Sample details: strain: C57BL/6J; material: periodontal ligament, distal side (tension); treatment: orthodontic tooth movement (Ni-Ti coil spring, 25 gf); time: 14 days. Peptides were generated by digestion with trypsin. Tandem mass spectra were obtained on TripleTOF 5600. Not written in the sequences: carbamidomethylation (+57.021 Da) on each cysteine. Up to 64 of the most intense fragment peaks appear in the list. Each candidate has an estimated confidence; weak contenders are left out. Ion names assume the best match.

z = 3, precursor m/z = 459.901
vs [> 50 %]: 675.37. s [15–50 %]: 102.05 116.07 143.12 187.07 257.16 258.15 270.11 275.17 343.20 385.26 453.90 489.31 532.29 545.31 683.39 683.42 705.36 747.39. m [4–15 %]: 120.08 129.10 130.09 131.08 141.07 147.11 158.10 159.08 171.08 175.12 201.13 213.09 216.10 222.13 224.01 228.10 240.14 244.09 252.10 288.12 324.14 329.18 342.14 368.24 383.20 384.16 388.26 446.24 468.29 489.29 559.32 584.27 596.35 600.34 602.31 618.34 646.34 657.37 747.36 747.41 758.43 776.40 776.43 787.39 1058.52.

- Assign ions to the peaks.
  102.05 = imm. E, 129.10 = y1-H2O, 147.11 = y1, 201.13 = b2, 216.10 = int TGG, 258.15 = y2-NH3, 270.11 = int GET-H2O, 275.17 = y2, 288.12 = int GET, 329.18 = y6-H2O^2, 343.20 = int TLQ, 388.26 = y3, 453.90 = prec-H2O^3, 489.31 = y4, 584.27 = b7-H2O, 600.34 = y5-H2O, 618.34 = y5, 657.37 = y6-H2O, 675.37 = y6, 776.40 = y7, 1058.52 = y11-H2O

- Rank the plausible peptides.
  ISTGGGETGETLQK - 99%

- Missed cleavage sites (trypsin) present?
  No missed cleavages.

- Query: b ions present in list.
  b2.